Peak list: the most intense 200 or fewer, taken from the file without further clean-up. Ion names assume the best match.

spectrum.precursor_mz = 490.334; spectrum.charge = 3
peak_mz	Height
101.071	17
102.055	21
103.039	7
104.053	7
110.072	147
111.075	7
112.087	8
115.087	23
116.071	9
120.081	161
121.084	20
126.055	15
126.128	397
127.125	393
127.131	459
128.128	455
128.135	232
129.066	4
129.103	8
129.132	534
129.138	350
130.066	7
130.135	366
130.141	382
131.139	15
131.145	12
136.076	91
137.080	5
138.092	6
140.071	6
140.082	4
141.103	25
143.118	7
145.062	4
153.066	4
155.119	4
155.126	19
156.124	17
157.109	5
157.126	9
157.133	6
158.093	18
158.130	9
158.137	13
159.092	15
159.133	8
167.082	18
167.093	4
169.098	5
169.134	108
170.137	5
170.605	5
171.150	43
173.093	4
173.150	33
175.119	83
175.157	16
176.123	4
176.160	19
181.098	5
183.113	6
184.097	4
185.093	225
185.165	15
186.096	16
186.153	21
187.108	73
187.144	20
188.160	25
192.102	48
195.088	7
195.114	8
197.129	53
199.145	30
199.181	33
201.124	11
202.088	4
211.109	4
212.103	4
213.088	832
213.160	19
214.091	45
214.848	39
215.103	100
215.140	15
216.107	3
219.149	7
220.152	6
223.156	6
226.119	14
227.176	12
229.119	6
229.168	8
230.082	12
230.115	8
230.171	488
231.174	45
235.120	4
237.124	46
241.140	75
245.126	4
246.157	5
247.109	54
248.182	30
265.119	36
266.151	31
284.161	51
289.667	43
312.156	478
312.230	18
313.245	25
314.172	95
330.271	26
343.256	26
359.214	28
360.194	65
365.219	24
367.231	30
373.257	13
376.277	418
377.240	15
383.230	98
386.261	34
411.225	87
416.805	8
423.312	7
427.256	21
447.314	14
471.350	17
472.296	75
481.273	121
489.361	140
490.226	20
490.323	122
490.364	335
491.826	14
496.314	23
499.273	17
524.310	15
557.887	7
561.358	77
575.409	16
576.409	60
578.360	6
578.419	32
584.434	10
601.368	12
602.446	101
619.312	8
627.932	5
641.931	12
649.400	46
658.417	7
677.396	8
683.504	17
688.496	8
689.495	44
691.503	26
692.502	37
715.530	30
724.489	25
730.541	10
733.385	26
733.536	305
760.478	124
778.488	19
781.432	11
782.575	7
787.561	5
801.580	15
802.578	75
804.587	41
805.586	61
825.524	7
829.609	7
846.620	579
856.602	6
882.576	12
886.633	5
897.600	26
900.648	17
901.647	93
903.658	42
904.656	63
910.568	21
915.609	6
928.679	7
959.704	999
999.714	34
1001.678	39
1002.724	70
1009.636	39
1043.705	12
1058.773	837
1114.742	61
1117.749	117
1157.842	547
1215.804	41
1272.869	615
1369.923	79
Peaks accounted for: 376.277 y1+ +K(+229.16); 733.536 y2+ +K(+229.16); 846.620 y3+ +I; 959.704 y4+ +L; 1058.773 y5+ +V; 1157.842 y6+ +V; 1272.869 y7+ +D; 1369.923 y8+ +P; 197.129 b2+ +VP; 312.156 b3+ +D; 411.225 b4+ +V; 715.530 y2-H2O+; 627.932 y7-H2O++; 169.134 a2+; 284.161 a3+; 383.230 a4+; 171.150 internal-VV-CO; 185.093 internal-PD-CO; 185.165 internal-VL-CO; 187.108 internal-DV-CO; 199.145 internal-VV; 199.181 internal-LI-CO; 213.088 internal-PD; 213.160 internal-VL; 215.103 internal-DV; 227.176 internal-LI; 312.230 internal-VVL; 314.172 internal-DVV; 427.256 internal-DVVL; 471.350 internal-IK(+229.16); 524.310 internal-PDVVL; 584.434 internal-LIK(+229.16); 683.504 internal-VLIK(+229.16); 230.171 intact tag; 126.128 reporter; 127.125 reporter; 127.131 reporter; 128.128 reporter; 128.135 reporter; 129.132 reporter; 129.138 reporter; 130.135 reporter; 130.141 reporter; 131.139 reporter; 131.145 reporter; 170.137 a2+ 13C; 186.096 internal-PD-CO 13C; 214.091 internal-PD 13C; 216.107 internal-DV 13C; 231.174 intact tag 13C
Leading candidate: VPDVVLIK(+229.16)K(+229.16)
Match probability: 0.99
Molecular formula: C64[13C]8H127N13[15N]2O16; Monoisotopic mass: 1467.9794 Da; Matched intensity: 72%; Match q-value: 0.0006; Source protein: 60S ribosomal export protein NMD3 (NMD3, Q96D46); Protein positions: 398-406

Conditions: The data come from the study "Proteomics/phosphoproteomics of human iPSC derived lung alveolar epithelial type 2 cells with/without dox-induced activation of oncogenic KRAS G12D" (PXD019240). Source species: Homo sapiens. Human iPSC-derived alveolar epithelial type 2 cells (iAEC2s) engineered with a doxycycline-inducible oncogenic KRAS G12D cassette were used to model the earliest events of lung adenocarcinoma initiation. Dox-exposed and vehicle-exposed cells were compared by TMT-labelled deep proteomics and phosphoproteomics; all eight samples were pooled in one TMT set, so every run holds both conditions. Sample conditions: strain: iPSC line with NKX2-1 GFP and SFTPC tdTomato reporters; material: iPSC-derived alveolar epithelial type 2 cells; genotype: doxycycline-inducible KRAS G12D in AAVS1; extract: whole proteome; tmt mix: doxycycline vs vehicle. The peptides result from digestion with trypsin. The spectra were recorded on Q Exactive HF-X. The peak lists were processed by MaxQuant, which moves fragments of known charge to their 1+ m/z.